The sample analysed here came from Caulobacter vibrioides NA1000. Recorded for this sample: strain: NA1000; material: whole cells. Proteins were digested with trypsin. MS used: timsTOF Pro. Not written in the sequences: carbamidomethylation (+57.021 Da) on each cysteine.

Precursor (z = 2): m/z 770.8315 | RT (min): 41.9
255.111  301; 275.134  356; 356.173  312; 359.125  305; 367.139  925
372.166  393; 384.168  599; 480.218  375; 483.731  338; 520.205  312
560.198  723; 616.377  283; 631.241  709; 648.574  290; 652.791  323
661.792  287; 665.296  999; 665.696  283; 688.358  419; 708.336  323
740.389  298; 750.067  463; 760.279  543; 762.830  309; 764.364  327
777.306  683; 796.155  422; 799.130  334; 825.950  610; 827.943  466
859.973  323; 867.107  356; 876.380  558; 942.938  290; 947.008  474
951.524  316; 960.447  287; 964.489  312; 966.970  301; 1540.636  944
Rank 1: QDDFAAEVASMTGQA
Reliability: highly likely
Elemental formula: C63H97N17O26S | Calculated mass: 1539.6511 Da | Precursor error: -1.7 ppm | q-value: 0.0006 | Protein: Elongation factor Ts (tsf, B8GWS2) | Location: 298-312
Fragment matches: 665.296 (y7+), 560.198 (b5-NH3+), 631.241 (b6-NH3+), 777.306 (b7+), 876.380 (b8+), 760.279 (b7-NH3+), 275.134 (y3+), 764.364 (y8+), 359.125 (b3+)